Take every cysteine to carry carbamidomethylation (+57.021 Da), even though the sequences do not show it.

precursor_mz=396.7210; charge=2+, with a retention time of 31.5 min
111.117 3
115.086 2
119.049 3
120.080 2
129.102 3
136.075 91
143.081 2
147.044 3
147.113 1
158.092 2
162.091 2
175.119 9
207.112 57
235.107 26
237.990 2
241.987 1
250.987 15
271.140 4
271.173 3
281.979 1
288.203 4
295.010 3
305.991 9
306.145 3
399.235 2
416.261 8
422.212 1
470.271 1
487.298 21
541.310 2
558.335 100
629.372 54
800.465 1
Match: YAAAQLR
Est. probability: 0.99
Next best: none
Modifications: none
Chemical formula: C35H57N11O10
Theoretical neutral mass: 791.4290 Da
Mass error: -1.9 ppm
Explained intensity: 89%
Peak labels: y5 = 558.335, Imm-Y = 136.075, a2 = 207.112, y6 = 629.372, b2 = 235.107, y4 = 487.298, y1 = 175.119, y3 = 416.261, int. AAQ = 271.140, y2 = 288.203, y2-NH3 = 271.173, b3 = 306.145, int. AA = 143.081, y3-NH3 = 399.235, int. AA-CO = 115.086, y5-NH3 = 541.310, y1-NH3 = 158.092, y4-NH3 = 470.271

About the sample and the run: The material is from Homo sapiens. MS2 fragmentation method: HCD.